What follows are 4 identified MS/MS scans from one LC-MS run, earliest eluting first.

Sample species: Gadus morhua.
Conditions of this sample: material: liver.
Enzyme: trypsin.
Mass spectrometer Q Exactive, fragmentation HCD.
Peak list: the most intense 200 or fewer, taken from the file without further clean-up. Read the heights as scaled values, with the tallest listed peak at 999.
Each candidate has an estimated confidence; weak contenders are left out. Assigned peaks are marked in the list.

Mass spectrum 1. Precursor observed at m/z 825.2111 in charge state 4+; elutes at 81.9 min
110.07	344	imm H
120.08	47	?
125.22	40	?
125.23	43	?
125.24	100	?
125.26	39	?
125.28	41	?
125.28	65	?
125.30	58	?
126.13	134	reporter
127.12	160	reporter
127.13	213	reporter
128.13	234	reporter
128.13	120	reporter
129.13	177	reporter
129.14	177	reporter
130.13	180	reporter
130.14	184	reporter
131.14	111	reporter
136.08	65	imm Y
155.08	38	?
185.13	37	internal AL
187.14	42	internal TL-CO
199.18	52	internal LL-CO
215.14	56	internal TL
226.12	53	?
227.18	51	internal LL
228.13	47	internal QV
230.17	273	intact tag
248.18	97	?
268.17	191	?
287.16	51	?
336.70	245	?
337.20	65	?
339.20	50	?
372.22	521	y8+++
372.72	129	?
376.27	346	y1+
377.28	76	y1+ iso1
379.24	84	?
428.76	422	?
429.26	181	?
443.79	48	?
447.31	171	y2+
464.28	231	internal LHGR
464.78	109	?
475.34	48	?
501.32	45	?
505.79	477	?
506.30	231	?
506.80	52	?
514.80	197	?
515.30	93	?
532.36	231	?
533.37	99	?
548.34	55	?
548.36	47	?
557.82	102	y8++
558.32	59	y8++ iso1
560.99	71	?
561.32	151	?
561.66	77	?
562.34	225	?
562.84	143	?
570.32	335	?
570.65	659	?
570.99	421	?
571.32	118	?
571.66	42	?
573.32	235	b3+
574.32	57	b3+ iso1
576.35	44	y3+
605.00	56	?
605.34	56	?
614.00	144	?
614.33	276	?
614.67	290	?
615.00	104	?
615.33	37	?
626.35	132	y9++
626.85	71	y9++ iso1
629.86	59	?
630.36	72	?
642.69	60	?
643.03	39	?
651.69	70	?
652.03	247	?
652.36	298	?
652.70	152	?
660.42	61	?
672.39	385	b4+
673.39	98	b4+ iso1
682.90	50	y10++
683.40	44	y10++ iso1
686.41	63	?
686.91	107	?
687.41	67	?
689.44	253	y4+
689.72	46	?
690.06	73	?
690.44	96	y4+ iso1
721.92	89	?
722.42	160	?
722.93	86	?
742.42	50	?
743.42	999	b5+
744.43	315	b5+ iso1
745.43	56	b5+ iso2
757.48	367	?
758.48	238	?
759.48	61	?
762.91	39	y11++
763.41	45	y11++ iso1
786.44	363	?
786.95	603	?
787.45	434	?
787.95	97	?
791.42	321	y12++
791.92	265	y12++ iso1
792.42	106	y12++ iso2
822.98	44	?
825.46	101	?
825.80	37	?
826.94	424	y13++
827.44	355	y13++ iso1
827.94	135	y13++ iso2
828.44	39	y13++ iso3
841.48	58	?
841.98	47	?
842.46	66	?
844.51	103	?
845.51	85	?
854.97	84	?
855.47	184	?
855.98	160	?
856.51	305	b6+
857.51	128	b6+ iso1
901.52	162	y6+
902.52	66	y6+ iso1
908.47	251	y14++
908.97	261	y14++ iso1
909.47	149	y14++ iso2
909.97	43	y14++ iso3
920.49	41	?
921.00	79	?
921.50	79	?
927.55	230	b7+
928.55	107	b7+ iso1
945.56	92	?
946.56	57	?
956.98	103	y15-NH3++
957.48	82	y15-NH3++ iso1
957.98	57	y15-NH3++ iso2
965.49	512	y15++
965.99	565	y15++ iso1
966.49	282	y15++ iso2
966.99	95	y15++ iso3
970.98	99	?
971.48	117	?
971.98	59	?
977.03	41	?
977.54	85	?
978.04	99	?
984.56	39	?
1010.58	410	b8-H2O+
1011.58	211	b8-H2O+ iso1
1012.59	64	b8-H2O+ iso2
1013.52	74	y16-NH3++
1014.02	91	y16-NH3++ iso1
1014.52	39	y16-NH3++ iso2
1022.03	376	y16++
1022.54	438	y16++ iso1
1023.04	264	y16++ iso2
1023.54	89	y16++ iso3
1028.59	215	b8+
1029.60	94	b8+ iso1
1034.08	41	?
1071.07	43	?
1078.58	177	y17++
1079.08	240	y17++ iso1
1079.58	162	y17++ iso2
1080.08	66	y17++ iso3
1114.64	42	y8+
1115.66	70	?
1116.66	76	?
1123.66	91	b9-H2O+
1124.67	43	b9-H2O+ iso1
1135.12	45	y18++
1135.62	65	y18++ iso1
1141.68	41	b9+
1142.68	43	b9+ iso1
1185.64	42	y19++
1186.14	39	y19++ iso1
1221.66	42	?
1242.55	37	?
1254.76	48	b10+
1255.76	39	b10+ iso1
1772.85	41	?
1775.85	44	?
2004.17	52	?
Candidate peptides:
- (tmt)-NTQVALATLLLNYAGC(cam)LHGRPDLEAK(tmt) as its M+1 isotope (prob. 99%)
Chemical formula: C140[13C]8H244N38[15N]2O42S; Intensity explained: 54%

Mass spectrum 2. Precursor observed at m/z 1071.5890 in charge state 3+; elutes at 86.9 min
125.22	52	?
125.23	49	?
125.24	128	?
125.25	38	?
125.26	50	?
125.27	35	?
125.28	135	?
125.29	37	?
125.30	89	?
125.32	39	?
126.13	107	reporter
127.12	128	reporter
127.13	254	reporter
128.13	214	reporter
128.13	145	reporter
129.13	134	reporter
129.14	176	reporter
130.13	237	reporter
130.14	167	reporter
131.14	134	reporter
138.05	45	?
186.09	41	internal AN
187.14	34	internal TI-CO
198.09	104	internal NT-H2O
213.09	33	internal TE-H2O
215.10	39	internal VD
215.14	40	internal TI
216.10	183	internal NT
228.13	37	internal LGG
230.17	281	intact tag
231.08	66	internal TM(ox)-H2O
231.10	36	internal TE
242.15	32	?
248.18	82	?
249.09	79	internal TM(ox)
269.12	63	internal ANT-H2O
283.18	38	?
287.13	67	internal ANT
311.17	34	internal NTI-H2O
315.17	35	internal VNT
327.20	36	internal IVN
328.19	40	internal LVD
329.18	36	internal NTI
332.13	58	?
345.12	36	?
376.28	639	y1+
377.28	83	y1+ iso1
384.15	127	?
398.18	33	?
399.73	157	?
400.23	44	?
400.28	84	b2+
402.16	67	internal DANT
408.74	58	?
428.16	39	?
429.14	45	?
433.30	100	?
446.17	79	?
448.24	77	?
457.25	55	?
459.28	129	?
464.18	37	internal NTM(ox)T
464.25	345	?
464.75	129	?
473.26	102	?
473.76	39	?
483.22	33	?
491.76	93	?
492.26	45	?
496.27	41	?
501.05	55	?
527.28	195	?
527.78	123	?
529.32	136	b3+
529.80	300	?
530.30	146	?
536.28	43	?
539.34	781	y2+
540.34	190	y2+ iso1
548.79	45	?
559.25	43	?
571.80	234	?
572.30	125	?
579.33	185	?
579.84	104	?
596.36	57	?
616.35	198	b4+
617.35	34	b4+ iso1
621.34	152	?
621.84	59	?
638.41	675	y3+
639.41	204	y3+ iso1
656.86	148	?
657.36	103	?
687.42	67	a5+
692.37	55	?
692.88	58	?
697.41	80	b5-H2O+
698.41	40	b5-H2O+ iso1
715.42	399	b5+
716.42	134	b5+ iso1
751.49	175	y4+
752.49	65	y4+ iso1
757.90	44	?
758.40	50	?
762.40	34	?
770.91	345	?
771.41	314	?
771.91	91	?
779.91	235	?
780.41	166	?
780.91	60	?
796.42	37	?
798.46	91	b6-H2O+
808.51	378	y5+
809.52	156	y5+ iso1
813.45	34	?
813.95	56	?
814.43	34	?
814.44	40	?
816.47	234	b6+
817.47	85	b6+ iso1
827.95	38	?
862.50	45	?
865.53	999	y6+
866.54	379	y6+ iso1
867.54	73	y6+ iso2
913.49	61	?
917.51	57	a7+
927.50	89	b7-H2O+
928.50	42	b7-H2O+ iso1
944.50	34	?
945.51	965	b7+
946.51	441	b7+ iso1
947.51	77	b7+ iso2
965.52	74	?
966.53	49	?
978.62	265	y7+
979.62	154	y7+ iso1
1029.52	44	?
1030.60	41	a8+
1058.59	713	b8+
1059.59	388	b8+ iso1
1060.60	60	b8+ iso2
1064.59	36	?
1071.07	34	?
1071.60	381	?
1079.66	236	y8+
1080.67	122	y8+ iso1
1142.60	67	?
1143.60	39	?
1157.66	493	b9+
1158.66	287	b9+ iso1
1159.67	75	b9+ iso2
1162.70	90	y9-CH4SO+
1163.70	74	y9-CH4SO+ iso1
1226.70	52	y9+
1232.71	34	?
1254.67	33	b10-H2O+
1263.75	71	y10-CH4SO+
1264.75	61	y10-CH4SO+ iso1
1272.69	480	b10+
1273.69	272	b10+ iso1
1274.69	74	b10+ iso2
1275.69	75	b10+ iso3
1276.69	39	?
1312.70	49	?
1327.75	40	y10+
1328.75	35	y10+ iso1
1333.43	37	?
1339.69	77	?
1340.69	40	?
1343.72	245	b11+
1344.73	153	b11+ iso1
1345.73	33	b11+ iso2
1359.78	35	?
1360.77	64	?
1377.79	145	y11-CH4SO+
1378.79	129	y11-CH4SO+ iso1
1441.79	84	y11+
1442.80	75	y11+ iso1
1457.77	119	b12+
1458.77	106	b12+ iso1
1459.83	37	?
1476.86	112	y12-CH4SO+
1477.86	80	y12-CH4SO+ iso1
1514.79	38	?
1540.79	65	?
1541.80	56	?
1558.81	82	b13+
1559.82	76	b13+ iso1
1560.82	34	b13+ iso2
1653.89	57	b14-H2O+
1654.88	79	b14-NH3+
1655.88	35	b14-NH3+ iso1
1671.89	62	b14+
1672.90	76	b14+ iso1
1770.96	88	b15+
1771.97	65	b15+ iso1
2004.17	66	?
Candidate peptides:
- (tmt)-GIESVTELVDANTIVNTM(ox)TLGGIVYK(tmt) as its M+1 isotope (prob. 99%)
Chemical formula: C136[13C]8H241N31[15N]2O46S; Intensity explained: 68%

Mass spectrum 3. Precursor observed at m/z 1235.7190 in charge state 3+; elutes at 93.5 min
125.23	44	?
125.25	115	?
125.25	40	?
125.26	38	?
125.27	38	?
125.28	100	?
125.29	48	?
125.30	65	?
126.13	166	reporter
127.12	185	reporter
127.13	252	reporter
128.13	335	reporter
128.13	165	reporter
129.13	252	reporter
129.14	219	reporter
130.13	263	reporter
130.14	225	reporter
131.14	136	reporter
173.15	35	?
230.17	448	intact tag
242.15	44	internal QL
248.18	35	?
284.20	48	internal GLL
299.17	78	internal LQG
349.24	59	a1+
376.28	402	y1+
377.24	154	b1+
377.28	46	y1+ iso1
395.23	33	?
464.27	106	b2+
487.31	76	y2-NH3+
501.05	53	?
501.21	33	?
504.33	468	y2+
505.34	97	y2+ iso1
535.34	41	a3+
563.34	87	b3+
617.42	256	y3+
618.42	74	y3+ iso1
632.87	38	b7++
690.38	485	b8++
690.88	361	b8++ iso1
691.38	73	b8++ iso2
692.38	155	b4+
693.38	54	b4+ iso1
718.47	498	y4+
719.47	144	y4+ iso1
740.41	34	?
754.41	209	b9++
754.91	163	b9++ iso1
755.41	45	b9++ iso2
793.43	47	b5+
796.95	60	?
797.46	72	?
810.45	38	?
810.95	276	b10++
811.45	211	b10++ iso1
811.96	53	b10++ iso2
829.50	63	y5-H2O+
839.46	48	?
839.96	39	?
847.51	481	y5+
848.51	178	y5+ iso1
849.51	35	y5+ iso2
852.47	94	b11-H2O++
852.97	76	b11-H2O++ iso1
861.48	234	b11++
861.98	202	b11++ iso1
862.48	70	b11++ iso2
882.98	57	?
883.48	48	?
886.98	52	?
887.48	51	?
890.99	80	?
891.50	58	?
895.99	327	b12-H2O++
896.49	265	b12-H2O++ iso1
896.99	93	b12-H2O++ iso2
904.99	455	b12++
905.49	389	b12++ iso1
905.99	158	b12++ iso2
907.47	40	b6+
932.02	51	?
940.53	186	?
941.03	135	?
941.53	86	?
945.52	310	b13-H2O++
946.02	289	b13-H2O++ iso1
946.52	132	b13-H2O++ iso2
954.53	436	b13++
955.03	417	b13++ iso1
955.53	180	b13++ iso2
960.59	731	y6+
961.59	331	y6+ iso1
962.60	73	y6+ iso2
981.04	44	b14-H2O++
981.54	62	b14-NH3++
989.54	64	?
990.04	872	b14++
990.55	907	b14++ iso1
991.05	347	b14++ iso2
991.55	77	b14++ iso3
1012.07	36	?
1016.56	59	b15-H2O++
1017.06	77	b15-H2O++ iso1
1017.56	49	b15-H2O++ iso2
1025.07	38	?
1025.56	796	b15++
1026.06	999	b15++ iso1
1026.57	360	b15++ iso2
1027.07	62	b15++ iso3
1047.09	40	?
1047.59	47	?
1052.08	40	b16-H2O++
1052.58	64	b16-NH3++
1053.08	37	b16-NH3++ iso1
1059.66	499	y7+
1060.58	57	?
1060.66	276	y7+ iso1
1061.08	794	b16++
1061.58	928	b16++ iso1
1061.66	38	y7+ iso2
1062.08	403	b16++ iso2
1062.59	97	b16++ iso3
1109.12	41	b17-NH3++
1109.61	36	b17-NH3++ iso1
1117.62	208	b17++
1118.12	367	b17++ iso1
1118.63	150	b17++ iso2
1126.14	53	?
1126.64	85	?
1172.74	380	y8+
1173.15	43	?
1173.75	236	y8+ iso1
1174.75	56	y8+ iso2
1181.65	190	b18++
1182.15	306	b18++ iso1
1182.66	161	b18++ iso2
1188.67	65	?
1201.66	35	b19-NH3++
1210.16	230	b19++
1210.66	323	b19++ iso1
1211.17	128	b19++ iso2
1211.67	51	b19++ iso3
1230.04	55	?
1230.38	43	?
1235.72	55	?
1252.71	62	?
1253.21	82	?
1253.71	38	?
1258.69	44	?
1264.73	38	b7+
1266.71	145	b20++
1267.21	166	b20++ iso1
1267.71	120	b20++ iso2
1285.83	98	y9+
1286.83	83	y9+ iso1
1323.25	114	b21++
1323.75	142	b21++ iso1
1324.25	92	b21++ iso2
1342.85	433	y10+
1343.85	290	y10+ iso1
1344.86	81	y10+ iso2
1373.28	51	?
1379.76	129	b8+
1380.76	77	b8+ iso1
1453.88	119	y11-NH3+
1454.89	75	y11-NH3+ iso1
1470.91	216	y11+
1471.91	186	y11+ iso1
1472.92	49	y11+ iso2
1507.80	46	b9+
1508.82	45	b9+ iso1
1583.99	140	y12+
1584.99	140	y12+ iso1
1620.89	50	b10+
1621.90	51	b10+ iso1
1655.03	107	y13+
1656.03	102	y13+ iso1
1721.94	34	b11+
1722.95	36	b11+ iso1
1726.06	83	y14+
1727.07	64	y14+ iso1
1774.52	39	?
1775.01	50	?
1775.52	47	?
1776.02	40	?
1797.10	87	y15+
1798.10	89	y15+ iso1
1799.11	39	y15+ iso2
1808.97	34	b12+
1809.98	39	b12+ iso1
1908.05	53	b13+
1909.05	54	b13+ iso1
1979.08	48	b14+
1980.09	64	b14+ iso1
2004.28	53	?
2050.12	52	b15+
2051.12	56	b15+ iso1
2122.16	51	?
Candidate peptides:
- (tmt)-FSVETNK(tmt)DQLTSVAAALQGLLVLETLQK(tmt) as its M+1 isotope (prob. 99%)
Chemical formula: C158[13C]12H286N37[15N]3O50; Intensity explained: 90%

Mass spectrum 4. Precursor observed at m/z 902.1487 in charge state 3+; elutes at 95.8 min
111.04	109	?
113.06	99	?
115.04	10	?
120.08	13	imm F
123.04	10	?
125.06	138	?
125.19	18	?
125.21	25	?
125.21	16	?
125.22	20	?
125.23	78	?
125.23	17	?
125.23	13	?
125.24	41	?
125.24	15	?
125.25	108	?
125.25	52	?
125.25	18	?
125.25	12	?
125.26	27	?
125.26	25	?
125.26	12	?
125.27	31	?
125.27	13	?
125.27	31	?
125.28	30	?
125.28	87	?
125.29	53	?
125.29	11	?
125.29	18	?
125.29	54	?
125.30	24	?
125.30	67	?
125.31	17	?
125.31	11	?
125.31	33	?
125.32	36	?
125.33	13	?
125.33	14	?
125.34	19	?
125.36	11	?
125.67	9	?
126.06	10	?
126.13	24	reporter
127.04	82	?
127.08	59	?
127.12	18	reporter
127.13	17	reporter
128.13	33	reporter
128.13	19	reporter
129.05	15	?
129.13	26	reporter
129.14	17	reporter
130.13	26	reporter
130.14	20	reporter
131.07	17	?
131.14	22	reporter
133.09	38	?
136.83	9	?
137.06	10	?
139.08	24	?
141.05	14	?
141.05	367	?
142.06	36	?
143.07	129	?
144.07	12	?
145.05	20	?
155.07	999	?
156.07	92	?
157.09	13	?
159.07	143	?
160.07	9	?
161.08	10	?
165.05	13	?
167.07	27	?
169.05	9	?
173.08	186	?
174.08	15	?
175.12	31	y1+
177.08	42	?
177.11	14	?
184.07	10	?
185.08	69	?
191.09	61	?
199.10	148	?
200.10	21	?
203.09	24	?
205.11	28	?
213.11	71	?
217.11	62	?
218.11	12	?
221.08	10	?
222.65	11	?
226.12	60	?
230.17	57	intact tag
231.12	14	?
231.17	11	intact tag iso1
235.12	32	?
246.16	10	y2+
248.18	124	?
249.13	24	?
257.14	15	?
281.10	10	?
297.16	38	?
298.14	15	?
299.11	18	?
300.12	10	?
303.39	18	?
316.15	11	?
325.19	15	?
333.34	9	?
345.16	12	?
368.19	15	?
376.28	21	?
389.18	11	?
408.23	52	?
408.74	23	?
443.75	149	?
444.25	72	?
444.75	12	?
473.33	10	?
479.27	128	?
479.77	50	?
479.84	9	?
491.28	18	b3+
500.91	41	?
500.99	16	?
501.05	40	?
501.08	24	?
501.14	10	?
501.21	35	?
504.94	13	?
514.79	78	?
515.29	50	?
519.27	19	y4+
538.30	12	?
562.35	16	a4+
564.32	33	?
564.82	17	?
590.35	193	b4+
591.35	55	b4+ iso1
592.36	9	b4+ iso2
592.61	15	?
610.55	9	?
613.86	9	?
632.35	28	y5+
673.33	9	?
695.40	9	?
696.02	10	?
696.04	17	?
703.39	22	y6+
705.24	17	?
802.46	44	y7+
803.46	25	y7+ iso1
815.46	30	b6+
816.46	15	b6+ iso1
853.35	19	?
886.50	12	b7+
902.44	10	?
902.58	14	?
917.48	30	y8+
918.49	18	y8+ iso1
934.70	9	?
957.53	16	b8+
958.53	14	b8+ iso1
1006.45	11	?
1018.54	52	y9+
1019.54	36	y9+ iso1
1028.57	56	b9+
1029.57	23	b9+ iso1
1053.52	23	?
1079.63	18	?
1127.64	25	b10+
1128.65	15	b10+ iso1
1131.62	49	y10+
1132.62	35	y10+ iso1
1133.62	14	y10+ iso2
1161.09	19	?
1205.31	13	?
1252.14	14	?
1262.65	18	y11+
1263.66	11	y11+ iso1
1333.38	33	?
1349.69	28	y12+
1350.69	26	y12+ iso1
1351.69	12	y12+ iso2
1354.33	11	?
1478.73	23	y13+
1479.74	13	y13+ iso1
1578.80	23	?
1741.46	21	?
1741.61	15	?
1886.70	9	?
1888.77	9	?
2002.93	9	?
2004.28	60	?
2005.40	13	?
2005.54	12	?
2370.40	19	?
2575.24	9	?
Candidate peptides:
- (tmt)-GFGVPQAAAVVESMITDVALC(cam)LAR (prob. 90%)
Chemical formula: C116[13C]4H199N30[15N]O35S2; Intensity explained: 18%